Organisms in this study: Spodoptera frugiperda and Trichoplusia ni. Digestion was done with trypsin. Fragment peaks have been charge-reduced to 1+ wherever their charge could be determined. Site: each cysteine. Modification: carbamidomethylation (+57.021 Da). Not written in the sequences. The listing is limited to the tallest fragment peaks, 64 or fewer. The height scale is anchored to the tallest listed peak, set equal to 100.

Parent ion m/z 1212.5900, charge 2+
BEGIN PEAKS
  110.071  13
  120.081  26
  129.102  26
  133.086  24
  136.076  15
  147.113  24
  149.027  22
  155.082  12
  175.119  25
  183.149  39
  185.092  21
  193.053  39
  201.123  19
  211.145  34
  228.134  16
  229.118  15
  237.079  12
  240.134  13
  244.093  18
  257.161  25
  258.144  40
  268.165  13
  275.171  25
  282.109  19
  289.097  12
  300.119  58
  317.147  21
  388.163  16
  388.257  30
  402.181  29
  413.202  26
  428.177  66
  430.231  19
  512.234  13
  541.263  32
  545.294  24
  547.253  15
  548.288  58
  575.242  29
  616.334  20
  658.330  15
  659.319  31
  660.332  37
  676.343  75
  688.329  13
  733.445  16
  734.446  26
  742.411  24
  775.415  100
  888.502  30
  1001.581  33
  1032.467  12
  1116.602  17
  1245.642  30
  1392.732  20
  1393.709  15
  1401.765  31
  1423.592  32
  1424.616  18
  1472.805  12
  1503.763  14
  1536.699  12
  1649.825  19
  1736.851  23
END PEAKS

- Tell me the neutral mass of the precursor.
  Take the m/z, subtract 1.00728, multiply what remains by 2, and you get 2423.165 Da.

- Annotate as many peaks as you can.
  147.113 is y1, 275.171 is y2, 388.257 is y3, 548.288 is y4, 676.343 is y5, 775.415 is y6, 888.502 is y7, 1001.581 is y8, 1116.602 is y9, 1245.642 is y10, 1392.732 is y11, 1649.825 is y13, 1736.851 is y14, 211.145 is b2, 413.202 is b4, 541.263 is b5, 688.329 is b6, 1032.467 is b9, 1423.592 is b12, 1536.699 is b13, 129.102 is y1-H2O, 257.161 is y2-H2O, 258.144 is y2-NH3, 659.319 is y5-NH3, 1503.763 is y12-NH3, 183.149 is a2, 660.332 is a6, 185.092 is int(PS), 201.123 is int(DL-CO), 228.134 is int(VQ), 229.118 is int(DL), 244.093 is int(DQ), 282.109 is int(PSD-H2O), 289.097 is int(QC), 300.119 is int(PSD), 388.163 is int(VQC), 402.181 is int(QCL), 428.177 is int(PSDQ), 575.242 is int(PSDQF), 120.081 is immonium F

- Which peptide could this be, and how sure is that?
  1. LPSDQFSEQFEDLIVQCLQK, 0.99

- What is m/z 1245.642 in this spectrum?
  m/z 1245.642 is due to y10, that is, the last 10 residues (EDLIVQCLQK), charge 1+.

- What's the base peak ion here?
  Assignment for m/z 775.415: y6, i.e. the last 6 residues (VQCLQK), charge 1+.